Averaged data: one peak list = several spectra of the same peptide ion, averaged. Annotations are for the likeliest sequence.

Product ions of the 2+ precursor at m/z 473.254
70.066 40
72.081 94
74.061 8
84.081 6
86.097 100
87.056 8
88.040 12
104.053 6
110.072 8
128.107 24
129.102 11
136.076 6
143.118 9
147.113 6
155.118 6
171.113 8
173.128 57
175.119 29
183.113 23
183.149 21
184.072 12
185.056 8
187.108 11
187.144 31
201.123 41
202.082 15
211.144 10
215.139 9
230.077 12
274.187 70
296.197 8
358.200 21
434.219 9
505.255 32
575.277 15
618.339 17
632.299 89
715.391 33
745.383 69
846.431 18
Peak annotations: y1 at 175.119, y2 at 274.187, y5 at 575.277, y6 at 632.299, y7 at 745.383, y8 at 846.431, b2 at 201.123, b2-H2O at 183.113, b3-H2O at 296.197, a2 at 173.128, LG-CO internal at 143.118, LG internal at 171.113, TL-CO internal at 187.144, TL internal at 215.139, Imm-V at 72.081, Imm-T at 74.061, Imm-L/I at 86.097, Imm-D at 88.040
Sequences that fit: {"VTLGGEDVR": "99%"}
Modifications: none
Calculated mass: 944.4927 Da
Organism: Escherichia coli
Order not shown by the fragments: G5-D7

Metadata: The sample is from Escherichia coli. Fragmentation by HCD.